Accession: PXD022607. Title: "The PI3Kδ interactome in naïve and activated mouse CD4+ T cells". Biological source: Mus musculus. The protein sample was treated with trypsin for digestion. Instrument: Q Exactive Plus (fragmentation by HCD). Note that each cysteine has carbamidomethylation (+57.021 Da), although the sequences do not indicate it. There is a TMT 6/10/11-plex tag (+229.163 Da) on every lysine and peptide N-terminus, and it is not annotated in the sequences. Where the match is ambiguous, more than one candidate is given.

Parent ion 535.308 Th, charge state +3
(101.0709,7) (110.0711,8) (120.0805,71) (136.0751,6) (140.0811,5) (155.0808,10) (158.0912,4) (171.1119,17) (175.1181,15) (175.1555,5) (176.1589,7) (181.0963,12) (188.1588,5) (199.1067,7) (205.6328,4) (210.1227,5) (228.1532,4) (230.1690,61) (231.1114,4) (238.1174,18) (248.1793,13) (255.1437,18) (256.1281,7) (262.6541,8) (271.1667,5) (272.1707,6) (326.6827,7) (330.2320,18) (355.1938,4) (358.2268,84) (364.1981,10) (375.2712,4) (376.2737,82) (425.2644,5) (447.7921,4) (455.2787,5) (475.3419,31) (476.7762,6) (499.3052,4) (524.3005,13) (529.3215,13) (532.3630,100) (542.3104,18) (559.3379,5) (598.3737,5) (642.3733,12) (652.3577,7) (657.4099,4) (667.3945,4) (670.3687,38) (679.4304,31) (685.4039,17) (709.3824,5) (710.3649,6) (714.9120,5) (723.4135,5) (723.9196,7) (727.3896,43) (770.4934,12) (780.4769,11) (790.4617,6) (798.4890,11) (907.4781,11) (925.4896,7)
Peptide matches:
- QPSQGPTFGVK | almost certain
Modifications: only the fixed ones | Monoisotopic mass: 1602.9135 Da | Share of listed intensity explained: 74% | Neutral mass: 1602.902 Da | Stretches of unproven order: none
Assignments: [(101.0709, "Q immonium"), (120.0805, "F immonium"), (155.0808, "int. GP"), (171.1119, "int. PT-CO"), (181.0963, "int. PT-H2O"), (199.1067, "int. PT"), (230.1690, "cleaved tag"), (238.1174, "int. GPT-H2O"), (256.1281, "int. GPT"), (330.2320, "a1"), (358.2268, "b1"), (376.2737, "y1"), (455.2787, "b2"), (475.3419, "y2"), (524.3005, "b3-H2O"), (532.3630, "y3"), (542.3104, "b3"), (642.3733, "a4"), (652.3577, "b4-H2O"), (670.3687, "b4"), (679.4304, "y4"), (709.3824, "b5-H2O"), (710.3649, "b5-NH3"), (727.3896, "b5"), (780.4769, "y5"), (907.4781, "b7-H2O"), (925.4896, "b7")]